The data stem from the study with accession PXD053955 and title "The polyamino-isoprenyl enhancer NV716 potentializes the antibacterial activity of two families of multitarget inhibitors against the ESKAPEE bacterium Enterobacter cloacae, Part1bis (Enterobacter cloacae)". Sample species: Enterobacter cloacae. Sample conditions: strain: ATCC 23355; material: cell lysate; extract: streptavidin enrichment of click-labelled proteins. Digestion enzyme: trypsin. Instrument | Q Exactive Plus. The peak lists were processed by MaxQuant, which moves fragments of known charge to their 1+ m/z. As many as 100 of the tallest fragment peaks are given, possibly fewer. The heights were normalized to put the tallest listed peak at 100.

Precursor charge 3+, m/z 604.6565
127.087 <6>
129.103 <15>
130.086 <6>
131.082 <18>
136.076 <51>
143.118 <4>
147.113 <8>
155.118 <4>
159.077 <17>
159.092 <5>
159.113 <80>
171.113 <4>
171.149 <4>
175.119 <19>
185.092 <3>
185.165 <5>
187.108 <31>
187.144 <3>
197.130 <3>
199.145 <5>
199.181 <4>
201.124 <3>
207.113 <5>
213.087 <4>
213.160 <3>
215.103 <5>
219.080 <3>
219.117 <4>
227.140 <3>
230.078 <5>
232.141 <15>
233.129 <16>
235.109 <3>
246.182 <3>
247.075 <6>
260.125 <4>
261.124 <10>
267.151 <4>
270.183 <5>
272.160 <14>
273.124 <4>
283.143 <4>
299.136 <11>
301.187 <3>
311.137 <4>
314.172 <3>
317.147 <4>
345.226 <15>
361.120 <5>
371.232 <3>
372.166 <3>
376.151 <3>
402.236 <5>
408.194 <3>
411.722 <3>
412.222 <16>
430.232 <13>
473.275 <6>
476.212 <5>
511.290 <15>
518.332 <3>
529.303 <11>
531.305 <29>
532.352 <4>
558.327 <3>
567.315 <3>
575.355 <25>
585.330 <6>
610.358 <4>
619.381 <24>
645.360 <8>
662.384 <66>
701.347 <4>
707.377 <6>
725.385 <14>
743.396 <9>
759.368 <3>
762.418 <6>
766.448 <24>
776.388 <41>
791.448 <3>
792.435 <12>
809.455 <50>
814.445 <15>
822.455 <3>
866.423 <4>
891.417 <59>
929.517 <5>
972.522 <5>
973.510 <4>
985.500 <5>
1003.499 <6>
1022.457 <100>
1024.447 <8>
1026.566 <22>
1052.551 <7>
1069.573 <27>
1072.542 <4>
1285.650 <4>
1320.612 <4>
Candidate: SATGLVVDPYFSGTK[Carbamyl]VK [probable]
Formula: C82H130N20O26 | Theoretical neutral mass: 1810.9465 Da | Matched intensity: 40% | Backbone bonds with an ion: 13 of 16 | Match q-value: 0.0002 | From protein: Glycerol kinase (glpK, A0ABD0BJI0) | Measured neutral mass: 1810.948 Da | Order taken from the database: S1-A2, V7-D8, T14-K15
Assigned peaks:
| m/z | ion |
|---|---|
| 129.103 | y1-H2O |
| 130.086 | y1-NH3 |
| 131.082 | a2 |
| 136.076 | immonium Y |
| 147.113 | y1 |
| 159.077 | b2 |
| 246.182 | y2 |
| 260.125 | b3 |
| 270.183 | int. GLV |
| 272.160 | int. TGL |
| 299.136 | b4-H2O |
| 314.172 | int. VVD |
| 317.147 | b4 |
| 371.232 | int. TGLV |
| 376.151 | int. DPY |
| 402.236 | a5 |
| 408.194 | int. PYF |
| 412.222 | b5-H2O |
| 430.232 | b5 |
| 511.290 | b6-H2O |
| 518.332 | y4 |
| 529.303 | b6 |
| 558.327 | y5-NH3 |
| 575.355 | y5 |
| 610.358 | b7-H2O |
| 645.360 | y6-NH3 |
| 662.384 | y6 |
| 725.385 | b8-H2O |
| 743.396 | b8 |
| 791.448 | y7-H2O |
| 792.435 | y7-NH3 |
| 809.455 | y7 |
| 972.522 | y8 |
| 973.510 | y8 13C |
| 985.500 | b10-H2O |
| 1052.551 | y9-NH3 |
| 1069.573 | y9 |